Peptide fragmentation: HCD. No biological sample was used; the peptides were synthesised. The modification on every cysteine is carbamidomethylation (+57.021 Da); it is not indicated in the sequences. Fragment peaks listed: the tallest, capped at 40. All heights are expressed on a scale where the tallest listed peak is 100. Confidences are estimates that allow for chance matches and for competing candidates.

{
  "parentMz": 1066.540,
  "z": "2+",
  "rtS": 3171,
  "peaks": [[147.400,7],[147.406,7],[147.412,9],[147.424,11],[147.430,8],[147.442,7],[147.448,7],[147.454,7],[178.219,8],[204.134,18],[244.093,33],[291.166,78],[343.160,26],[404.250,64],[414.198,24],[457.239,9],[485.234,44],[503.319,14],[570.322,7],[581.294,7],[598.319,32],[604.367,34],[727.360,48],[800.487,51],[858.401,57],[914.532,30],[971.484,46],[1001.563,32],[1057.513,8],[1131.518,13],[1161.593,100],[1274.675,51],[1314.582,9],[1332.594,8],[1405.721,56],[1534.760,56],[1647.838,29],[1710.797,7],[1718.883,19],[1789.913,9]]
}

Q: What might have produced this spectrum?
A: DQVAALEMICSNPVTVISGK 0.99

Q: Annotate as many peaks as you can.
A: y11+ at 1161.593, y3+ at 291.166, y4+ at 404.250, b8+ at 858.401, y14+ at 1534.760, y13+ at 1405.721, y8+ at 800.487, y12+ at 1274.675, b7+ at 727.360, b9+ at 971.484, b5+ at 485.234, y6+ at 604.367, b2+ at 244.093, y10+ at 1001.563, b6+ at 598.319, y9+ at 914.532, y15+ at 1647.838, b3+ at 343.160, b4+ at 414.198, y16+ at 1718.883, y2+ at 204.134, y5+ at 503.319, b10+ at 1131.518, y17+ at 1789.913, b12-H2O+ at 1314.582, a5+ at 457.239, b12+ at 1332.594, a6+ at 570.322, y11++ at 581.294